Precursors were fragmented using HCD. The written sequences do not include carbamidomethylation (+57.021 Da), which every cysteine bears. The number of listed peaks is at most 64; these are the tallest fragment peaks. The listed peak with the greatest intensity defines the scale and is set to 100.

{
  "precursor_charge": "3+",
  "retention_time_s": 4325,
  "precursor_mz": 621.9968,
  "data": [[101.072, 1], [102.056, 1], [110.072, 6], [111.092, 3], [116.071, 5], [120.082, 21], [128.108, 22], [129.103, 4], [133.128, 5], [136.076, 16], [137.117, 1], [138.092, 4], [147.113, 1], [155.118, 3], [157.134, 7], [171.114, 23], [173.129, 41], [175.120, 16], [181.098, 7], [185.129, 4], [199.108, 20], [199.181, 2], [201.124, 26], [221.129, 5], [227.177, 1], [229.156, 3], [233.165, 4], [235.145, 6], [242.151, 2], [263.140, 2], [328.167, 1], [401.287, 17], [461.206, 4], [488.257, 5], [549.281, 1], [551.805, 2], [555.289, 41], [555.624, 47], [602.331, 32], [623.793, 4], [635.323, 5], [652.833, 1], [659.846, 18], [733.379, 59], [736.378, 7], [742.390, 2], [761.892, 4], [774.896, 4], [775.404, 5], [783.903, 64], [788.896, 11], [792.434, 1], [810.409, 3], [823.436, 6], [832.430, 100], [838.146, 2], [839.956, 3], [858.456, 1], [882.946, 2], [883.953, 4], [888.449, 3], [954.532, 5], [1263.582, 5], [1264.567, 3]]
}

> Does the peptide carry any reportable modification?
No reportable modification.

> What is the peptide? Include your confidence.
VTPTFDTMGLREDLLR, probability 99%

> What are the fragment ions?
175.120: y1, 401.287: y3, 551.805: y9(2+), 602.331: y10(2+), 659.846: y11(2+), 733.379: y12(2+), 783.903: y13(2+), 832.430: y14(2+), 555.289: y14(3+), 882.946: y15(2+), 201.124: b2, 788.896: b14(2+), 954.532: y8-17, 774.896: y13-18(2+), 173.129: a2, 171.114: internal GL, 181.098: internal TP-18, 199.108: internal TP, 199.181: internal LL-28, 227.177: internal LL, 461.206: internal PTFD, 102.056: imm. E, 120.082: imm. F, 555.624: y14(3+) iso1, 775.404: y13-18(2+) iso1